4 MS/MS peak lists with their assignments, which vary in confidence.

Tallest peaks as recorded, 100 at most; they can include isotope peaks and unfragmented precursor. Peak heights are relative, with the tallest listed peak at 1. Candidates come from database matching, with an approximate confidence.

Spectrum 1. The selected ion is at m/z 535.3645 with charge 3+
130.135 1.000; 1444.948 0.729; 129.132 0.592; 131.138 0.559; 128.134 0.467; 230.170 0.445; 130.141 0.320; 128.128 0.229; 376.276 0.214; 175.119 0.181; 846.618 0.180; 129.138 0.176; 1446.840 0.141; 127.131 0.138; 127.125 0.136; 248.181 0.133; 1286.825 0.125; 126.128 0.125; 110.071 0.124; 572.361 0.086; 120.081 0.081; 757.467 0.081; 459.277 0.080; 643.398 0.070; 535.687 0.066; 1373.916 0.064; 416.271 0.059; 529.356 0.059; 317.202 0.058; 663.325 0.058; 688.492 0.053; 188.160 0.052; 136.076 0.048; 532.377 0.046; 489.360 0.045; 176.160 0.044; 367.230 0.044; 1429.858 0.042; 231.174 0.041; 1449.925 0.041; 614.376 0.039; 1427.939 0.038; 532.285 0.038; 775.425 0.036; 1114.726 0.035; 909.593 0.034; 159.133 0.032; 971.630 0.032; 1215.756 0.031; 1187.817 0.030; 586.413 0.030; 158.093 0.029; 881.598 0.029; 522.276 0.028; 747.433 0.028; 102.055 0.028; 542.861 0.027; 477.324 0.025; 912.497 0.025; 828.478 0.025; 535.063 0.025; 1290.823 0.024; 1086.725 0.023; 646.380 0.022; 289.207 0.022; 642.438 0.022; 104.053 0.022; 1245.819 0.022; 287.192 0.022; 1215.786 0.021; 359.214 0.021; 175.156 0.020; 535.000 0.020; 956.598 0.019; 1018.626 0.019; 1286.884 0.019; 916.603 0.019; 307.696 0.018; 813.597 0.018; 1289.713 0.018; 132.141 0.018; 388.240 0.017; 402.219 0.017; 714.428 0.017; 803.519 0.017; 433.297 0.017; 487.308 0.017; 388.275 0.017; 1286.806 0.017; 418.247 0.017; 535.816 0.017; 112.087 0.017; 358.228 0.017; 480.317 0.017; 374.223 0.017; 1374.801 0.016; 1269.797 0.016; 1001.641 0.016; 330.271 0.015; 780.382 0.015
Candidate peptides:
* (tmt)-SVLLDK(tmt)IK(tmt) via the M+1 peak (secure, 99%)
PTMs: a TMT 6/10/11-plex tag on the N-terminus, a TMT 6/10/11-plex tag on K6 and a TMT 6/10/11-plex tag on K8; Cleavages seen: 7 of 7; Order taken from the database: none
Labelled peaks: 126.13 tag reporter, 127.13 tag reporter, 127.13 tag reporter, 128.13 tag reporter, 128.13 tag reporter, 129.13 tag reporter, 129.14 tag reporter, 130.14 tag reporter, 130.14 tag reporter, 131.14 tag reporter, 132.14 tag reporter iso1, 230.17 whole tag, 231.17 whole tag iso1, 289.21 a1, 317.20 b1, 376.28 y1, 388.28 a2, 416.27 b2, 489.36 y2, 529.36 b3, 642.44 b4, 757.47 b5, 846.62 y3, 1086.73 a6, 1114.73 b6, 1187.82 y6, 1286.88 y7

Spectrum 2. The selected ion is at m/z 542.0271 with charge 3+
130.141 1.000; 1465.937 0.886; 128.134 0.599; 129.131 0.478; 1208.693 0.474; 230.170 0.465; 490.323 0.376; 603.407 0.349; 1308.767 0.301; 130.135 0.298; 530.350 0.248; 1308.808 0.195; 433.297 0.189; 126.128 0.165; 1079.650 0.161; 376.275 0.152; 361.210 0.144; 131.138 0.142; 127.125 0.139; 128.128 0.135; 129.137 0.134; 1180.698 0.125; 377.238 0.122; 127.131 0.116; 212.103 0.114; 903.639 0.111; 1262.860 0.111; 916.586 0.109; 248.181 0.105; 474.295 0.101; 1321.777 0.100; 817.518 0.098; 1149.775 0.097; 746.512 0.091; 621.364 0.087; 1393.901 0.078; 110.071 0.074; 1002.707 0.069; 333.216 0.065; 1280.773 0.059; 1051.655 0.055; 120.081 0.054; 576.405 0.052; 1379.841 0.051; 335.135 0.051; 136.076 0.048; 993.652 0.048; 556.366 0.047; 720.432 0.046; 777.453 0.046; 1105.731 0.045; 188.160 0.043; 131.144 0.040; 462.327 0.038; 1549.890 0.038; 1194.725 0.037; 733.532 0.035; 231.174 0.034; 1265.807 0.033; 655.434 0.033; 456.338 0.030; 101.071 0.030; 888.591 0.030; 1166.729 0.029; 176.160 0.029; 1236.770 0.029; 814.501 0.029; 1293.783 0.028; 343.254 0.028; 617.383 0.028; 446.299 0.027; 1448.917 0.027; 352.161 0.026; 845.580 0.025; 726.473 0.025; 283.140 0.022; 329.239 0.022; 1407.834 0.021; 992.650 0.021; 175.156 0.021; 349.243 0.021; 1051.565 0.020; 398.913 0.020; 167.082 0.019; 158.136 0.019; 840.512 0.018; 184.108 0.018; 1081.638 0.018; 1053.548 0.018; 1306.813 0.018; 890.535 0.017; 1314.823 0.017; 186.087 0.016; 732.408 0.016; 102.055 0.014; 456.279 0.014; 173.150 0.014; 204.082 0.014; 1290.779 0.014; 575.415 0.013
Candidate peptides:
* (tmt)-MIFVGIK(tmt)K(tmt) via the M+1 peak (secure, 99%)
PTMs: a TMT 6/10/11-plex tag on the N-terminus, a TMT 6/10/11-plex tag on K7 and a TMT 6/10/11-plex tag on K8; Cleavages seen: 7 of 7; Order taken from the database: none
Labelled peaks: 120.08 immonium F, 126.13 tag reporter, 127.13 tag reporter, 127.13 tag reporter, 128.13 tag reporter, 128.13 tag reporter, 129.13 tag reporter, 129.14 tag reporter, 130.14 tag reporter, 130.14 tag reporter, 131.14 tag reporter, 131.14 tag reporter, 230.17 whole tag, 231.17 whole tag iso1, 333.22 a1, 361.21 b1, 376.28 y1, 446.30 a2, 456.28 b2-H2O, 474.30 b2, 621.36 b3, 720.43 b4, 733.53 y2, 777.45 b5, 890.54 b6, 903.64 y4, 1002.71 y5, 1149.78 y6, 1262.86 y7

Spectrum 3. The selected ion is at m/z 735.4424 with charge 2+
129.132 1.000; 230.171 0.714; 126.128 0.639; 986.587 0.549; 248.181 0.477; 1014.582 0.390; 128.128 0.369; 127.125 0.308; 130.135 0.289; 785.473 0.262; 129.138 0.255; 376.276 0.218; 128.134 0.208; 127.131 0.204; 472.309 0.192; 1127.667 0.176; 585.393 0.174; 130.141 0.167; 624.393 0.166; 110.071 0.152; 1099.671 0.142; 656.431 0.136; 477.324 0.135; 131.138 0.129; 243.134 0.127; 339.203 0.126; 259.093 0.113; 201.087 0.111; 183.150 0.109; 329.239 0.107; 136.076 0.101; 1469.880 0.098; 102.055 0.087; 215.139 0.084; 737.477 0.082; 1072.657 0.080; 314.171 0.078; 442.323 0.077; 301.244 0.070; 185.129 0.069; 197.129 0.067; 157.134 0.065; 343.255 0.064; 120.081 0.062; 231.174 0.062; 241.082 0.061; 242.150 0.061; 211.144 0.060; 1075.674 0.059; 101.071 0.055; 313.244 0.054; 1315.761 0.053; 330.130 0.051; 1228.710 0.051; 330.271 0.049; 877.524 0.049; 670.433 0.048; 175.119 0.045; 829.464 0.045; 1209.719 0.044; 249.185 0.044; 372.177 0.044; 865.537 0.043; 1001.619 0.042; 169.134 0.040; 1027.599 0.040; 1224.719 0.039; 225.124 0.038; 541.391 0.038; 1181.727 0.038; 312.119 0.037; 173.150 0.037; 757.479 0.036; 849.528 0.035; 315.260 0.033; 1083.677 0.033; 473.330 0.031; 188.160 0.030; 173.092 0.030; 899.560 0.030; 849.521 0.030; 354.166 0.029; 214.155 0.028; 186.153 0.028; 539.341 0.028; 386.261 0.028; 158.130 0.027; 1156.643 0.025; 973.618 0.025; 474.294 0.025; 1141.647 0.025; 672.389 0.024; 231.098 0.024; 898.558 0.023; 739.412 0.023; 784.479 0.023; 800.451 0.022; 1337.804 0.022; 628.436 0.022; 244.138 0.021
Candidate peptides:
* (tmt)-VLVENFYK(tmt) (favoured, 80%)
Labelled peaks: 102.06 immonium E, 120.08 immonium F, 126.13 tag reporter, 127.13 tag reporter, 127.13 tag reporter, 128.13 tag reporter, 128.13 tag reporter, 129.13 tag reporter, 129.14 tag reporter, 130.14 tag reporter, 130.14 tag reporter, 131.14 tag reporter, 136.08 immonium Y, 230.17 whole tag, 231.17 whole tag iso1, 301.24 a1, 329.24 b1, 376.28 y1, 442.32 b2, 539.34 y2, 541.39 b3, 670.43 b4, 784.48 b5, 800.45 y4, 1141.65 y7, 1469.88 p

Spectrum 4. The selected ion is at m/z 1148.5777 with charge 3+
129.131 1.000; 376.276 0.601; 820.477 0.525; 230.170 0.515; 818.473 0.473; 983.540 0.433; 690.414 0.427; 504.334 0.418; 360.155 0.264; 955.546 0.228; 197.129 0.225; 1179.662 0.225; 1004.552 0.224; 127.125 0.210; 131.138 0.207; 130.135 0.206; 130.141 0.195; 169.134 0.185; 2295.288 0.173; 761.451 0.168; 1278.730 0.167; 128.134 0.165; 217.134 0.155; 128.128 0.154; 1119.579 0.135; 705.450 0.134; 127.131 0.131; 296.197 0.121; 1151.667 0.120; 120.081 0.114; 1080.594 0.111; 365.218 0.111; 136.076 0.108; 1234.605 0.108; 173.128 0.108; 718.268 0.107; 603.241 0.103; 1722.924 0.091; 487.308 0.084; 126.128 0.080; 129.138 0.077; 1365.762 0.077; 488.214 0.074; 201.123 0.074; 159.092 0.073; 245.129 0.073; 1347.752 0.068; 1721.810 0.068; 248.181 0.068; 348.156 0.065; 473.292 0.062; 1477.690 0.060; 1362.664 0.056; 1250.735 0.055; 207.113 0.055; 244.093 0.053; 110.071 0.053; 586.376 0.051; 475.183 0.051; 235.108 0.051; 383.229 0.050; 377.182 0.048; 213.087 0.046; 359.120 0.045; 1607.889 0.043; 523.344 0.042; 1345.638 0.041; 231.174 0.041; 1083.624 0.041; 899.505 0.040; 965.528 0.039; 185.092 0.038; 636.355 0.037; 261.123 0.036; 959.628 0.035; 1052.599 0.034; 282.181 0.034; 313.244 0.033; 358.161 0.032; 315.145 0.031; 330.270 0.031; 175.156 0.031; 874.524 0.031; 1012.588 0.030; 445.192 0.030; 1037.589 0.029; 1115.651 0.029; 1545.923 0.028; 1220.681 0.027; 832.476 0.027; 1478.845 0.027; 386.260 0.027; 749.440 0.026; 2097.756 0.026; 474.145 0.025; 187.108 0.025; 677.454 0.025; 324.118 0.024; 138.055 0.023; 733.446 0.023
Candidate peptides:
* SFIK(tmt)DYPVVSIEDPFDQDDWGAWQK(tmt) (secure, 99%)
PTMs: a TMT 6/10/11-plex tag on K4 and a TMT 6/10/11-plex tag on K25; Cleavages seen: 21 of 24; Order taken from the database: S1-F2, I3-K4, P14-F15
Labelled peaks: 120.08 immonium F, 126.13 tag reporter, 127.13 tag reporter, 127.13 tag reporter, 128.13 tag reporter, 128.13 tag reporter, 129.13 tag reporter, 129.14 tag reporter, 130.14 tag reporter, 130.14 tag reporter, 131.14 tag reporter, 136.08 immonium Y, 159.09 immonium W, 169.13 int PV-CO, 173.13 int SI-CO, 185.09 int DP-CO, 187.11 int VS, 197.13 int PV, 201.12 int SI, 207.11 a2, 213.09 int DP, 217.13 int PF-CO, 230.17 whole tag, 231.17 whole tag iso1, 235.11 b2, 244.09 int DQ, 245.13 int PF, 261.12 int YP, 296.20 int PVV, 315.15 int WQ, 358.16 int IED, 359.12 int DQD, 360.16 int DPF, 376.28 y1, 383.23 int PVVS, 445.19 int SIED, 473.29 int K(tmt)D, 474.15 int DQDD, 475.18 int DPFD, 487.31 y2-NH3, 488.21 int PFDQ, 504.33 y2, 586.38 int IK(tmt)D, 603.24 int PFDQD, 636.36 int K(tmt)DY, 677.45 a4, 690.41 y3, 705.45 b4, 718.27 int PFDQDD, 733.45 int FIK(tmt)D, 749.44 int IK(tmt)DY, 761.45 y4, 818.47 y5, 820.48 b5, 955.55 a6, 965.53 b6-H2O, 983.54 b6, 1004.55 y6, 1052.60 a7, 1080.59 b7, 1119.58 y7, 1151.67 a8, 1179.66 b8, 1234.61 y8, 1250.74 a9, 1278.73 b9, 1345.64 y9-NH3, 1347.75 b10-H2O, 1362.66 y9, 1365.76 b10, 1477.69 y10, 1478.85 b11, 1607.89 b12, 1721.81 y12, 1722.92 b13

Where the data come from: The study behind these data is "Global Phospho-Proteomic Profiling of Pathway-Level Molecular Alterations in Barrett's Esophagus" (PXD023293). The sample was sourced from Homo sapiens. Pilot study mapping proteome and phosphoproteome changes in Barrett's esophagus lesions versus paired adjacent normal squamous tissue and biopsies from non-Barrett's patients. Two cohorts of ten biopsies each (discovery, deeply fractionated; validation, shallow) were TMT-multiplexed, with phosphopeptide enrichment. Enzymatic digestion was performed using trypsin. The mass spectrometer was Q Exactive HF-X. Peaks come from MaxQuant's processed lists, in which most multiply charged fragments are given as 1+.